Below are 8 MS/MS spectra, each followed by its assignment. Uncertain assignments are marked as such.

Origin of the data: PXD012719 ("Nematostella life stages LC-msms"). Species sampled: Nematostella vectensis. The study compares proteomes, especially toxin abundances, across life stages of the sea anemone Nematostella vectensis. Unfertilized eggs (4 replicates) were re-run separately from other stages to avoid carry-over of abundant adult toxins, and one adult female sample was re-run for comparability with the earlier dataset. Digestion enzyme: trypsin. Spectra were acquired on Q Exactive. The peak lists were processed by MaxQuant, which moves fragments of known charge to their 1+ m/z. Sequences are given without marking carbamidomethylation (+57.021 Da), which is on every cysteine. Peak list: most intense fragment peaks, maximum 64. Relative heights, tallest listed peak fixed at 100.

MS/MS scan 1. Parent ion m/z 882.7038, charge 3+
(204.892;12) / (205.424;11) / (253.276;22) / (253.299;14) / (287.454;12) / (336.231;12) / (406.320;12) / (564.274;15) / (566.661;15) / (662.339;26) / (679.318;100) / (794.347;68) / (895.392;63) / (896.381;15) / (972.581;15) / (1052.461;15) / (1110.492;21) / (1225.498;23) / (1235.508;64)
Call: NGAGLHTSSSCYWDNTTDGSCTVR 90%
Molecular formula: C106H160N34O42S2
Source protein: Dynein light chain Tctex-type 1 (NEMVEDRAFT_v1g208897, A7S9M2)
Protein's organism: Nematostella vectensis
Order not fixed by the main ion series: N1-Y12, N15-T16, G19-R24
Fragment assignments: y6 679.318, y7 794.347, b12 1235.508, y8 895.392, y11 1225.498, y10 1110.492

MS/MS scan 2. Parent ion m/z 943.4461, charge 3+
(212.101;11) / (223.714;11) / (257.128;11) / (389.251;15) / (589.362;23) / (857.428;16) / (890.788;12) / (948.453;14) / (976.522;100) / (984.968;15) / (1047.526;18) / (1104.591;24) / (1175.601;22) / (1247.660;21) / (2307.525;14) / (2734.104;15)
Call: IMEGVEMAPGWYSAMAQGQAMSLLTR 60%; else something else 40%
Fragment assignments: y9 976.522, y10 1104.591, y5 589.362, y11 1175.601, y3 389.251

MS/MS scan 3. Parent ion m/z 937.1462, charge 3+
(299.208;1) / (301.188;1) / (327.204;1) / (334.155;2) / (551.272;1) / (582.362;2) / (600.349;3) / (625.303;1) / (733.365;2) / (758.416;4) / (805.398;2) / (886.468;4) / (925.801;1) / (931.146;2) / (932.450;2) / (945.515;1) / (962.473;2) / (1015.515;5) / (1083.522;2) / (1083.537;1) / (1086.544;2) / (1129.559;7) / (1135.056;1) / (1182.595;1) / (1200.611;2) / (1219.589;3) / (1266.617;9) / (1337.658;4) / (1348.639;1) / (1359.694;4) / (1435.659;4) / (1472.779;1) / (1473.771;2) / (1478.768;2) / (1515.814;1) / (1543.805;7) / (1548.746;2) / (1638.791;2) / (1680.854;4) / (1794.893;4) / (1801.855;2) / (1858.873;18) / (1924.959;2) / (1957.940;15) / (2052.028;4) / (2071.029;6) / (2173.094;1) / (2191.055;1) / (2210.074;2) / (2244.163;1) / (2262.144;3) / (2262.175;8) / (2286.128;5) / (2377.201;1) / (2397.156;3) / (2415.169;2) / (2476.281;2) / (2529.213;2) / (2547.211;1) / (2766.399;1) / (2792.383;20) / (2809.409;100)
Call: WFVDTRPWSLALAHNEQGTPLAGSR 99%
Molecular formula: C127H189N37O36
Source protein: Uncharacterized protein (NEMVEDRAFT_v1g239950, A7RQD5)
Protein's organism: Nematostella vectensis
Order not fixed by the main ion series: W1-F2, T5-R6, P7-A11, G18-T19, P20-R25
Fragment assignments: parent 2809.409, y12 1266.617, y21 2262.175, y11 1129.559, b13 1543.805, y10 1015.515, b17 2052.028, b15 1794.893, y8 758.416, b14 1680.854, y9 886.468, y13 1337.658, b11 1359.694, y6 600.349, parent-H2O^3 931.146, y23 2476.281, b16^2 962.473, b12 isotope 1473.771, b19 2210.074, b6 805.398, b2 334.155, y21-H2O 2244.163, b12 1472.779, a13 1515.814, y22 2377.201, y12-NH3^2 625.303

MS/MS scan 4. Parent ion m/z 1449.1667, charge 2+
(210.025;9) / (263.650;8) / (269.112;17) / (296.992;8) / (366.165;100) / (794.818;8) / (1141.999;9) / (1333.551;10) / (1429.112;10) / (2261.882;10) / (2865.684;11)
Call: TLCSAADQVLNSLEEFNPADWGLPSY 60%; else something else 40%
Fragment assignments: y3 366.165, y2 269.112

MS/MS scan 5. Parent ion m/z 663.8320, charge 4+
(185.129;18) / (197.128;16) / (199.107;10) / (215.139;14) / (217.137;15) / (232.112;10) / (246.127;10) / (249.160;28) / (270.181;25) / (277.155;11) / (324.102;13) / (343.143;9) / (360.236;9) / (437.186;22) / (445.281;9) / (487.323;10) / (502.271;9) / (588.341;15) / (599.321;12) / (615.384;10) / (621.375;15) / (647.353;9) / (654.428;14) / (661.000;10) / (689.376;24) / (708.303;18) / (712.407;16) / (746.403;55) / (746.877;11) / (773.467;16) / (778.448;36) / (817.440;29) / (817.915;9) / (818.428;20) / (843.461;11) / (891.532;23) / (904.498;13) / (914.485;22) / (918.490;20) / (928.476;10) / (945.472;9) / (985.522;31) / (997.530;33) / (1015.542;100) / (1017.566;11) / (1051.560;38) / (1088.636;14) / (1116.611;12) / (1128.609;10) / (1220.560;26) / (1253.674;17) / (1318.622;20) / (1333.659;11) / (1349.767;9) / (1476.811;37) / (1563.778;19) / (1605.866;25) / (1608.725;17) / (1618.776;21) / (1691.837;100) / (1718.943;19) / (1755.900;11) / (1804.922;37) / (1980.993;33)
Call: MIKEPIMAAYCVTEPTAGSDVAGIK 99%
Molecular formula: C115H190N28O37S3
Source protein: Medium-chain specific acyl-CoA dehydrogenase, mitochondrial (NEMVEDRAFT_v1g125111, A7SNP7)
Protein's organism: Nematostella vectensis
Order not fixed by the main ion series: M1-E4, M7-A8, Y10-E14, S19-D20, V21-K25
Fragment assignments: y11 1015.542, y8 746.403, y11-H2O 997.530, b9 985.522, y9 817.440, y7 689.376, b8 914.485, internal-MAAY 437.186, y10 918.490, b6 712.407, a2 217.137, b5 599.321, y5 487.323, b4 502.271

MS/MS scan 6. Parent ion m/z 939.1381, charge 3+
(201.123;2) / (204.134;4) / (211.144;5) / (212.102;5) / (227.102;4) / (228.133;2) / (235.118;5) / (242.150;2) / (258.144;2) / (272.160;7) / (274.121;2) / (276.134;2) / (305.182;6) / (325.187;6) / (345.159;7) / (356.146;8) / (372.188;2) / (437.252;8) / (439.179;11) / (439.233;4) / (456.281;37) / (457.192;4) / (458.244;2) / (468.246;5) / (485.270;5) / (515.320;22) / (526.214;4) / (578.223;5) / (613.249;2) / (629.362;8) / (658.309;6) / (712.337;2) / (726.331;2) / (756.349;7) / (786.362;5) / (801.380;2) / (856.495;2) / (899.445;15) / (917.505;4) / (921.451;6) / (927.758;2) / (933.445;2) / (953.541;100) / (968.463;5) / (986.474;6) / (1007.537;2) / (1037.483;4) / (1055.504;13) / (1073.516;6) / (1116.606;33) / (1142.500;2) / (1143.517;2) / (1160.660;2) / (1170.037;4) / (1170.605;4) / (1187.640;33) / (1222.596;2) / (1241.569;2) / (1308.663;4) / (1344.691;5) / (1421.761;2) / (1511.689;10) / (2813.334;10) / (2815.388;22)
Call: VDGSGLEQLSSPEETVAYPNINPITGK 99%
Molecular formula: C122H195N31O45
Source protein: acylaminoacyl-peptidase (NEMVEDRAFT_v1g167135, A7S6Q1)
Protein's organism: Nematostella vectensis
Order not fixed by the main ion series: V1-E7, P12-V16, N20-I21, P23-I24, G26-K27
Fragment assignments: y9 953.541, y11 1187.640, y10 1116.606, y5 515.320, parent 2815.388, b9 899.445, b11-H2O 1055.504, b15-H2O 1511.689, internal-PEE 356.146, y6 629.362, internal-TVA 272.160, internal-PNI 325.187, b10 986.474, b7 658.309, y3 305.182, b11 1073.516, b10-H2O 968.463, b8 786.362, internal-PN 212.102, internal-PI 211.144, internal-PE 227.102, internal-PNIN 439.233, y2 204.134, y11-NH3 1170.605, internal-PEET 457.192, internal-NI 228.133, y4-NH3^2 201.123, internal-QL 242.150, y8 856.495, internal-SGL 258.144

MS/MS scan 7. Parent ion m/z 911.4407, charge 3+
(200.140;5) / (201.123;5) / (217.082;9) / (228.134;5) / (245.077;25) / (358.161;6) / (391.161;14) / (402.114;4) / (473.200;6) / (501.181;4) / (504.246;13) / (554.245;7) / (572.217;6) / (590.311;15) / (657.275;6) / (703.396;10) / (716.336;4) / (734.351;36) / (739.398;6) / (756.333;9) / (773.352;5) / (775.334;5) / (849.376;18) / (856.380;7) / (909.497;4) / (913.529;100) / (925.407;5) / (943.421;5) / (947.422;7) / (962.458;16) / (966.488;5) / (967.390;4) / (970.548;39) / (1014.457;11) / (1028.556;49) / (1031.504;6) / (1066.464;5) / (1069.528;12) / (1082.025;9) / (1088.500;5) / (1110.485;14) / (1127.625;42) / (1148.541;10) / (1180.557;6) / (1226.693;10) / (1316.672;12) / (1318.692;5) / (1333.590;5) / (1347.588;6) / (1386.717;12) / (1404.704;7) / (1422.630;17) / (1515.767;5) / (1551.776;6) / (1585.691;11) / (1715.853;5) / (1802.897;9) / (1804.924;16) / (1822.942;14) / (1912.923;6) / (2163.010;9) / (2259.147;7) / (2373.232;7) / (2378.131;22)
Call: QVVDEMATSAGQECVVDPLLCAALR 90%
Molecular formula: C113H190N32O40S3
Source protein: Nck-associated protein 1 homolog (napA, A7RU46)
Protein's organism: Nematostella vectensis
Order not fixed by the main ion series: Q1-V2, V3-A7, T8-Q12, P18-L19, C21-R25
Fragment assignments: y8 913.529, y9 1028.556, y10 1127.625, y5 590.311, y12 1386.717, b10-H2O 1014.457, y6 703.396, y11 1226.693, b5-NH3 554.245, b8-H2O 856.380, b9-H2O 943.421, y13 1515.767, a2 200.140, b2 228.134, b7 773.352

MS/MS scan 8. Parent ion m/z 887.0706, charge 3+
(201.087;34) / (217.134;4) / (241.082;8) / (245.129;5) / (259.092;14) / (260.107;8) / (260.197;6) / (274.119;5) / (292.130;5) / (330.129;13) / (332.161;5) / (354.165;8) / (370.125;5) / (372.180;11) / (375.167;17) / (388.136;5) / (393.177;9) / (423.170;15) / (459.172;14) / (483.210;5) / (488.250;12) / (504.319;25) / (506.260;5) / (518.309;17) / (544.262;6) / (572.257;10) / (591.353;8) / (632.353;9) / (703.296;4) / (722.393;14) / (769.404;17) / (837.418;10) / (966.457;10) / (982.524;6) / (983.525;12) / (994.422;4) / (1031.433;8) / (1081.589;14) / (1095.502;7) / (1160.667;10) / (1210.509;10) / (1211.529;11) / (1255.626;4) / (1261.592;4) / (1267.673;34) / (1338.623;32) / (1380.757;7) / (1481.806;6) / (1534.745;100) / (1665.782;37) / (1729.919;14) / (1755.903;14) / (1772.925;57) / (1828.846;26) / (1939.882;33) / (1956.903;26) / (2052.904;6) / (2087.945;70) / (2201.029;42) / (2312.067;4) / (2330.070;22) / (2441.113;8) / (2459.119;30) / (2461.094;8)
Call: AEEELMQYMPVKDEEDMSPFLK 99%
Molecular formula: C116H179N25O40S3
Source protein: Propionyl-CoA carboxylase alpha chain, mitochondrial (NEMVEDRAFT_v1g171935, A7SLP5)
Protein's organism: Nematostella vectensis
Order not fixed by the main ion series: A1-E2, P10-V11, K12-D13, P19-F20, L21-K22
Fragment assignments: y13 1534.745, y17 2087.945, y18 2201.029, y14 1665.782, b2 201.087, y16-NH3 1939.882, y11 1338.623, y20 2459.119, y15 1828.846, y16 1956.903, y4 504.319, y19 2330.070, internal-MQY 423.170, b4 459.172, internal-EE 259.092, y6 722.393, b3 330.129, y7 837.418, y8 966.457, b5 572.257, y20-H2O 2441.113, internal-EE-H2O 241.082, y5 591.353, internal-MQ 260.107, y9 1095.502, a5 544.262, y2 260.197, internal-QY 292.130, internal-EEE 388.136, internal-EEE-H2O 370.125, internal-LM 245.129, internal-SPF 332.161, b8 994.422, b6 703.296, y19-H2O 2312.067